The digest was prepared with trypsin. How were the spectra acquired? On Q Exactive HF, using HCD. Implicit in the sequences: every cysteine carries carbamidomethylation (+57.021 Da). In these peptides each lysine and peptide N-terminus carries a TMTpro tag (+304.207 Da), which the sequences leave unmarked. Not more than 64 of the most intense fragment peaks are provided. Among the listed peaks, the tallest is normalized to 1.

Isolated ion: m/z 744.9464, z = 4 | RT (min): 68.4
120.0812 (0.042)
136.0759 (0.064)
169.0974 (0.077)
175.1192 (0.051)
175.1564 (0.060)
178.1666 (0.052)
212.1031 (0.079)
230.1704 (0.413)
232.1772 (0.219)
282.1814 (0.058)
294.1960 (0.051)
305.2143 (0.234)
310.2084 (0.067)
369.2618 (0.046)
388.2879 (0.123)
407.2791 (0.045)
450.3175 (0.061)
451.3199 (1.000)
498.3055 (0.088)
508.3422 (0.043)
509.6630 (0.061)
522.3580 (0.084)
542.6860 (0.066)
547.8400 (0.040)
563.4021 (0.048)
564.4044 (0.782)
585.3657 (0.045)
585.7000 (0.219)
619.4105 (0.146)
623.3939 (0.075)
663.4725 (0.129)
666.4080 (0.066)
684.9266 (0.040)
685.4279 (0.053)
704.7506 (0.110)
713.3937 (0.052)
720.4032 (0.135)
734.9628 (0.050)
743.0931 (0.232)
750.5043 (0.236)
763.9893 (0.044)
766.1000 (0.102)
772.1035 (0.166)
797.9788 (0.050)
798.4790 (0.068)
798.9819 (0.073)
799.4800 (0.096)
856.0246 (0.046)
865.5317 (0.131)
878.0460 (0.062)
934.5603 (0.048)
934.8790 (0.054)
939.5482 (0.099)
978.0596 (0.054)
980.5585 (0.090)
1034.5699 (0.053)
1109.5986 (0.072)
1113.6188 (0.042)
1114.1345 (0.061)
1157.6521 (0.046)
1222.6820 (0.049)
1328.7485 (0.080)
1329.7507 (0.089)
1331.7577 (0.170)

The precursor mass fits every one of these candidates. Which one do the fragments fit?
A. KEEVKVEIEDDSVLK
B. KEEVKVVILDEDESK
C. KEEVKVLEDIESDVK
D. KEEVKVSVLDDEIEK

The peptide is KEEVKVEIEDDSVLK (A). The counts of b and y ions that match are 23 for A, 7 for B, 9 for C and 7 for D.

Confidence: very high
Fragment annotation: 451.3199 y1 | 564.4044 y2 | 663.4725 y3 | 750.5043 y4 | 865.5317 y5 | 980.5585 y6 | 1109.5986 y7 | 1222.6820 y8 | 369.2618 b1^2+ | 498.3055 b3^2+ | 547.8400 b4^2+ | 763.9893 b5^2+ | 509.6630 b5^3+ | 542.6860 b6^3+ | 878.0460 b7^2+ | 585.7000 b7^3+ | 623.3939 b8^3+ | 666.4080 b9^3+ | 704.7506 b10^3+ | 1114.1345 b11^2+ | 743.0931 b11^3+ | 1157.6521 b12^2+ | 772.1035 b12^3+ | 305.2143 cleaved tag